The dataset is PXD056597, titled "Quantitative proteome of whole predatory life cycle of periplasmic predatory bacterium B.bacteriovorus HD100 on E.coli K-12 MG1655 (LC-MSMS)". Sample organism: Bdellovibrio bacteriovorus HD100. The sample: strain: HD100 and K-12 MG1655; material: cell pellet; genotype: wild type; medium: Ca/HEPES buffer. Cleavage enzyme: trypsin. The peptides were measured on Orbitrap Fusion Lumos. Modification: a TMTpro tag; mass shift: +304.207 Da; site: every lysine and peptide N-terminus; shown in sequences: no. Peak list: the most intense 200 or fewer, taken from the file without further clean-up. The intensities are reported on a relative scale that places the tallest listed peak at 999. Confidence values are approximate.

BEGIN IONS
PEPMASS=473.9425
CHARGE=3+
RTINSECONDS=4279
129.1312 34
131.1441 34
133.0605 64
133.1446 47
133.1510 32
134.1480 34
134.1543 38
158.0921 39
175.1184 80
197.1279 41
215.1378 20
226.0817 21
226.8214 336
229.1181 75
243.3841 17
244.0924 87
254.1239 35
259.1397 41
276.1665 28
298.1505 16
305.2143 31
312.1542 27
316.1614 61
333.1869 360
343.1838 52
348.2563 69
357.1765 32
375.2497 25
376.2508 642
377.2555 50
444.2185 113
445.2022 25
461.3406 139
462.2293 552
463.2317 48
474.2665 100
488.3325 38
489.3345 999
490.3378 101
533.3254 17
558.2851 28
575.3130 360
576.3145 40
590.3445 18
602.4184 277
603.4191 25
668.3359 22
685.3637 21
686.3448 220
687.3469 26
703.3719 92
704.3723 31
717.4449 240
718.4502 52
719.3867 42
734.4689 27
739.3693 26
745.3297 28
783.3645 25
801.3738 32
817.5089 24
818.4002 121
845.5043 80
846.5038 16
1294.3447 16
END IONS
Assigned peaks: 175.1184 y1+ +R | 276.1665 y2+ +T | 333.1869 y3+ +G | 462.2293 y4+ +E | 575.3130 y5+ +L | 703.3719 y6+ +Q | 818.4002 y7+ +D | 376.2508 b1+ +A | 489.3345 b2+ +I | 602.4184 b3+ +L | 717.4449 b4+ +D | 845.5043 b5+ +Q | 158.0921 y1-NH3+ | 259.1397 y2-NH3+ | 316.1614 y3-NH3+ | 444.2185 y4-H2O+ | 445.2022 y4-NH3+ | 558.2851 y5-NH3+ | 685.3637 y6-H2O+ | 686.3448 y6-NH3+ | 343.1838 y6-H2O++ | 801.3738 y7-NH3+ | 348.2563 a1+ | 461.3406 a2+ | 817.5089 a5+ | 229.1181 int LD | 244.0924 int DQ | 357.1765 int LDQ | 305.2143 cleaved tag | 129.1312 reporter | 131.1441 reporter | 133.1446 reporter | 133.1510 reporter | 134.1480 reporter | 134.1543 reporter | 377.2555 b1+ iso1 | 463.2317 y4+ iso1 | 490.3378 b2+ iso1 | 576.3145 y5+ iso1 | 603.4191 b3+ iso1 | 687.3469 y6-NH3+ iso1 | 704.3723 y6+ iso1 | 718.4502 b4+ iso1 | 846.5038 b5+ iso1
Hits:
1) AILDQLEGTR | 99%
Modifications: only the fixed ones
Elemental formula: C55[13C]7H107N15[15N]2O20
Precursor mass error: +0.2 ppm
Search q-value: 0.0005
Measured neutral mass: 1418.806 Da